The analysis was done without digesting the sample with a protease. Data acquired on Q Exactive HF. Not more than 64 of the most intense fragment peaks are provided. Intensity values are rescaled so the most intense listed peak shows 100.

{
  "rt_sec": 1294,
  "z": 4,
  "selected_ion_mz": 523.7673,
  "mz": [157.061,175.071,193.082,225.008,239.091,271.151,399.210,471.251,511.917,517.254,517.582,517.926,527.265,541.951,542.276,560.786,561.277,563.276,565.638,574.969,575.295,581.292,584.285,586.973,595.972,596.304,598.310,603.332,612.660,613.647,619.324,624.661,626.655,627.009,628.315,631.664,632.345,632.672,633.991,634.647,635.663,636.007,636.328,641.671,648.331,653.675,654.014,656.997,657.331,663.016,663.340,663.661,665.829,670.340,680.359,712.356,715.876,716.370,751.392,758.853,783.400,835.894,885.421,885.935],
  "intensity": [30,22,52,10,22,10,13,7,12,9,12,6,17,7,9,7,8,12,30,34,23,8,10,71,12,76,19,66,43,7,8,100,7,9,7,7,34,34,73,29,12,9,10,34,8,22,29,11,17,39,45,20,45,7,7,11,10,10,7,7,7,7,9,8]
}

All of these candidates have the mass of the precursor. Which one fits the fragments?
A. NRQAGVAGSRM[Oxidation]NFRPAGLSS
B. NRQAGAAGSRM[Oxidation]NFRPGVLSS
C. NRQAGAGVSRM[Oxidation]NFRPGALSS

B (NRQAGAAGSRM[Oxidation]NFRPGVLSS). Matched ions (b and y): 8 for A, 12 for B and 9 for C.

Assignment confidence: 0.90
Alternatives: NRQAGAAGSRMNFRP[Oxidation]GVLSS (prob. 0.10)
Fragment matches for the leading candidate:
| m/z | ion |
|---|---|
| 193.082 | y2 |
| 712.356 | y13^2+ |
| 783.400 | y15^2+ |
| 271.151 | b2 |
| 399.210 | b3 |
| 527.265 | b5 |
| 598.310 | b6 |
| 511.917 | b14^3+ |
| 563.276 | b16^3+ |
| 596.304 | b17^3+ |
| 633.991 | b18^3+ |
| 663.016 | b19^3+ |
| 175.071 | y2-18 |
| 680.359 | y13-64^2+ |
| 751.392 | y15-64^2+ |
| 758.853 | b14-17^2+ |
| 835.894 | b16-17^2+ |
| 885.421 | b17-17^2+ |